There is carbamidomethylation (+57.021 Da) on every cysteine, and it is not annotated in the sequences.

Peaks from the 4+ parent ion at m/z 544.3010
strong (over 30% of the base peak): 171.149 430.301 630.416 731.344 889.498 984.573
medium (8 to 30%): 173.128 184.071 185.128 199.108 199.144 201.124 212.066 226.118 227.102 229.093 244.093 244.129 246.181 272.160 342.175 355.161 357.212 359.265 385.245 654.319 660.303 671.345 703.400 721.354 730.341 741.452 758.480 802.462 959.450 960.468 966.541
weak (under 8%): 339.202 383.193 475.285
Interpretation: NNIKNSYDKIPEQSLALVK, probability 0.99
Error: +0.3 ppm
Organism: Sordaria macrospora
Ion assignments: b2-NH3 = 212.066; b2 = 229.093; y2 = 246.181; SLA internal = 272.160; b3 = 342.175; PEQ internal = 355.161; DKI internal = 357.212; y3 = 359.265; y4 = 430.301; y6 = 630.416; b6-NH3 = 654.319; b6 = 671.345; y7-NH3 = 741.452; y7 = 758.480; y9 = 984.573
Likely co-fragmented peptide: VVSVDIIQSK (2+, m/z 544.32): b2 = 199.144; b4 = 385.245; y4 = 475.285; y6 = 703.400; y7 = 802.462; y8 = 889.498

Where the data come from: The analysed material came from Sordaria macrospora. The protease used was trypsin.